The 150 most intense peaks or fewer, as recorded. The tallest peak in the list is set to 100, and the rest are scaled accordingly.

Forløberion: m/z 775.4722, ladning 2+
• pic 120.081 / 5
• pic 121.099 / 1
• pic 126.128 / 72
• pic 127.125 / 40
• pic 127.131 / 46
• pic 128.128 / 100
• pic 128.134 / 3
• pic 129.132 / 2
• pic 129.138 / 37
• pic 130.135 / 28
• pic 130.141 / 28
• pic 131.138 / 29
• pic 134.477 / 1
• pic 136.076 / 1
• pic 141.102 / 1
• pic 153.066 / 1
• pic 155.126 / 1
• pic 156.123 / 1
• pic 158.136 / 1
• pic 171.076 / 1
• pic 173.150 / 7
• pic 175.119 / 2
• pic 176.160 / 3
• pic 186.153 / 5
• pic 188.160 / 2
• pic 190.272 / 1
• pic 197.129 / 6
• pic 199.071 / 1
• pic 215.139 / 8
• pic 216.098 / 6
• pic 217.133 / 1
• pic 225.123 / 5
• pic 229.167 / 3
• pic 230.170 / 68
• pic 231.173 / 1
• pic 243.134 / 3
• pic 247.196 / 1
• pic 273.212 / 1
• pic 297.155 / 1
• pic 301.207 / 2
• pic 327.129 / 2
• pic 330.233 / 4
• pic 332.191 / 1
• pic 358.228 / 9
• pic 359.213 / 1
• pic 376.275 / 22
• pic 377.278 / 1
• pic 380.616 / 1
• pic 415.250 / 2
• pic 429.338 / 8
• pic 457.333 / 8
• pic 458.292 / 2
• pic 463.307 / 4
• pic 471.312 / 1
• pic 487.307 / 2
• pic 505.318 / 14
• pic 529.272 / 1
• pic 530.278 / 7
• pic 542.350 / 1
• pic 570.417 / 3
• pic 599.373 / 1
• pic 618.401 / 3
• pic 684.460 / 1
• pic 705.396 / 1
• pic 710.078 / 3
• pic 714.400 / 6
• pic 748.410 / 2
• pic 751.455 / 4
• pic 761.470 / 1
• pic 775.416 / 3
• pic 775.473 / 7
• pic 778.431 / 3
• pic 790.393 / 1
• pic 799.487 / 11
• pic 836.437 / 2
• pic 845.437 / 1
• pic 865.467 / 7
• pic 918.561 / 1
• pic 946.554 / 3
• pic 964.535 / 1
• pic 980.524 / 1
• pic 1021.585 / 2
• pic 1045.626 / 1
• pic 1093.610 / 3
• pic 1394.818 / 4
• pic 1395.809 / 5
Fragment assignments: 120.08 is imm(F) | 126.13 is tag reporter | 127.13 is tag reporter | 127.13 is tag reporter | 128.13 is tag reporter | 128.13 is tag reporter | 129.13 is tag reporter | 129.14 is tag reporter | 130.14 is tag reporter | 130.14 is tag reporter | 131.14 is tag reporter | 230.17 is whole tag | 231.17 is whole tag isotope | 376.28 is y1+ | 377.28 is y1+ isotope | 429.34 is a2+ | 457.33 is b2+ | 487.31 is y2-H2O+ | 505.32 is y2+ | 570.42 is b3+ | 684.46 is b4+ | 751.46 is y4+ | 775.47 is p++ | 799.49 is b5+ | 918.56 is a6+ | 946.55 is b6+ | 980.52 is y6+ | 1045.63 is b7+ | 1093.61 is y7+
Assignment: K[+229.1629]VINDFVEK[+229.1629]
Reliability: very likely
Modified residues: a TMT 6/10/11-plex tag on K1 and a TMT 6/10/11-plex tag on K9
Molecular formula: C66[13C]8H122N14[15N]2O19
Mass error: +1.1 ppm
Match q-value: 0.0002
Precursor neutral mass: 1548.930 Da
Stretches of unproven order: K1-V2

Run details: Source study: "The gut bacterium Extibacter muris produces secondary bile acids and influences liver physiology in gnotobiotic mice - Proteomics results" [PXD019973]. Sampled organism(s): Mus musculus. Experimental condition: material: liver. The proteins underwent trypsin digestion. Instrument: Q Exactive HF.